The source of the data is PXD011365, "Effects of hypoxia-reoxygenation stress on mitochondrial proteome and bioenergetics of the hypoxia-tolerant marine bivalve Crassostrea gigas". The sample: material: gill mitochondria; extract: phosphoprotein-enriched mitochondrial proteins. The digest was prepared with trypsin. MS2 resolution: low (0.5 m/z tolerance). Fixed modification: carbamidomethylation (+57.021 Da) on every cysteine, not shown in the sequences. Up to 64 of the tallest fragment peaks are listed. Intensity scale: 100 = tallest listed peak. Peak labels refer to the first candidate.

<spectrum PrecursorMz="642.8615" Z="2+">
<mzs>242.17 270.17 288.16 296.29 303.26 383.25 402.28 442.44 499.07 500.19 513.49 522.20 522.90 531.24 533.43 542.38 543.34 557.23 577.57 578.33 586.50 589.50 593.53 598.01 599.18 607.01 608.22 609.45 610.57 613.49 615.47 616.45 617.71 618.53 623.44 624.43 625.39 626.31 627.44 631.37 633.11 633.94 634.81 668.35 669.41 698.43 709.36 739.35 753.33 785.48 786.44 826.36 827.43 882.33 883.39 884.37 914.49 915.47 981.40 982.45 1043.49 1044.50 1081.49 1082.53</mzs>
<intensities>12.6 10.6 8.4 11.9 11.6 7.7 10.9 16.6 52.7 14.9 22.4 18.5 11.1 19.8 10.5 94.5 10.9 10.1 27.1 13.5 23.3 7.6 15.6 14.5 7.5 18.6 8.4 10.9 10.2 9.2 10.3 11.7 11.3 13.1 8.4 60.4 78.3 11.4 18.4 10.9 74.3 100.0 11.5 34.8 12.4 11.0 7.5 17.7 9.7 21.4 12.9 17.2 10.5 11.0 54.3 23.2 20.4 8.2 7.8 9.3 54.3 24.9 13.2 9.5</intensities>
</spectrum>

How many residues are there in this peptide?
12 residues.

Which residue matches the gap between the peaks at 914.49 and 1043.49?
Taking the difference yields 129.00, in agreement with glutamate (E), residue mass 129.04.

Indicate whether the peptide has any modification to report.
No reportable modification.

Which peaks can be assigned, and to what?
303.26: y_3, 402.28: y_4, 627.44: y_6, 698.43: y_7, 785.48: y_8, 914.49: y_9, 1043.49: y_10, 522.20: y_10 2+, 586.50: y_11 2+, 242.17: b_2, 500.19: b_4, 883.39: b_8, 982.45: b_9, 1081.49: b_10, 633.94: precursor-H2O 2+, 884.37: b_8 13C, 915.47: y_9 13C, 1044.50: y_10 13C, 1082.53: b_10 13C

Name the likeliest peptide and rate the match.
IQEESAKPVVGK 99%

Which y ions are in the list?
y3, y4, y6, y7, y8, y9, y10 and y11.

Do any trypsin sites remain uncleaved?
No, none.